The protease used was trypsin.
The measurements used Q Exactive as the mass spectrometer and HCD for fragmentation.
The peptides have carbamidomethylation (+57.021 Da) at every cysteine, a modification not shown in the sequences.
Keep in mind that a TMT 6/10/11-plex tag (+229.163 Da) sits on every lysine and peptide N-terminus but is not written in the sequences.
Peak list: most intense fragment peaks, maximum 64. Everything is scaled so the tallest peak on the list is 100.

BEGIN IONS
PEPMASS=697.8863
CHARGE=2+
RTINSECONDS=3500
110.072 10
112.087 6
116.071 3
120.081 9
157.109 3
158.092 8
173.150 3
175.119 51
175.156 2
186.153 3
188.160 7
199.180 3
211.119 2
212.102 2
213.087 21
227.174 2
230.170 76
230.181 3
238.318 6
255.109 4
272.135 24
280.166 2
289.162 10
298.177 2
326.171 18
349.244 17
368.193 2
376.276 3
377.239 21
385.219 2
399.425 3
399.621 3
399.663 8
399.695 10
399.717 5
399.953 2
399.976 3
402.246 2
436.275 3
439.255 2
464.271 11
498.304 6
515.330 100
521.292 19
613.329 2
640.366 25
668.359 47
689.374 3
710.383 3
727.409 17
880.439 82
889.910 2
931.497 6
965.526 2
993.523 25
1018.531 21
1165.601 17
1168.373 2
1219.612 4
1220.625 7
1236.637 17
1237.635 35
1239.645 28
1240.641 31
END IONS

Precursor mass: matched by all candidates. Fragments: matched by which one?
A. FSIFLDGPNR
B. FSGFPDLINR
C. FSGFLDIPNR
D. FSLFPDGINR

B, that is, FSGFPDLINR.

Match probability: 0.99
Fragment matches: y1 at 175.119; y2 at 289.162; y3 at 402.246; y4 at 515.330; y6 at 727.409; y8 at 931.497; y9 at 1018.531; b1 at 377.239; b2 at 464.271; b3 at 521.292; b4 at 668.359; b6 at 880.439; b7 at 993.523; y1-H2O at 157.109; y1-NH3 at 158.092; y2-NH3 at 272.135; y3-NH3 at 385.219; y4-NH3 at 498.304; y5-NH3 at 613.329; y6-NH3 at 710.383; a1 at 349.244; a2 at 436.275; a4 at 640.366; a7 at 965.526; parent-NH3++ at 689.374; internal LI-CO at 199.180; internal PD at 213.087; internal LI at 227.174; internal PDL at 326.171; internal PDLI at 439.255; Imm-R-NH3 at 112.087; Imm-F at 120.081; whole tag at 230.170